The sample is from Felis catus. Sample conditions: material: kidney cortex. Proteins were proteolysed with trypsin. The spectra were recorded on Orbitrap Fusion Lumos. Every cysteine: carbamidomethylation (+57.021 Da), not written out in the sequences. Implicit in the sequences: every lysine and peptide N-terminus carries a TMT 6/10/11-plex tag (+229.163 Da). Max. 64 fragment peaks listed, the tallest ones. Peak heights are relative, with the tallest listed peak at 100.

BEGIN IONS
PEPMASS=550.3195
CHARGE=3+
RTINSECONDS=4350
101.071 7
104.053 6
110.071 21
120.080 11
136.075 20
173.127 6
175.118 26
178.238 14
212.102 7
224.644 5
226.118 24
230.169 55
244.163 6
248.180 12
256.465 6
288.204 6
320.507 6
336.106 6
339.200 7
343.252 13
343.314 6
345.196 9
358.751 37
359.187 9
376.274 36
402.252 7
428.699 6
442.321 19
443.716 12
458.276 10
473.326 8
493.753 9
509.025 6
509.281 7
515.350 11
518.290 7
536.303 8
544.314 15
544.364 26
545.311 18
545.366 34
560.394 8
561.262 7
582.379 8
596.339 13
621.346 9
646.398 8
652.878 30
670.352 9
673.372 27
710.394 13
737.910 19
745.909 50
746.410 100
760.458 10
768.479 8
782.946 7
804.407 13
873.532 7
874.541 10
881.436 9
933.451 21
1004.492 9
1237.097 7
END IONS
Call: DLSQMEALKR
Conf.: near certain, 99%
Alternative assignments: none in contention
Mods: only the fixed ones | Elemental formula: C65[13C]8H127N17[15N]2O21S | Monoisotopic mass: 1647.9384 Da | Matched intensity: 34% | Protein: C2 domain-containing protein (DYSF, A0ABI7XT33) | Species: Felis catus | Observed mass: 1647.937 Da
Annotation:
ion	m/z
whole tag	230.169
y4++	358.751
y9++	652.878
b4	673.372
y1	175.118
b6	933.451
b9++	737.910
b3	545.311
precursor-H2O+++	544.314
y8++	596.339
b5	804.407
y2-NH3	515.350
b2	458.276
b7	1004.492
b1	345.196
Imm-Q	101.071
Imm-M	104.053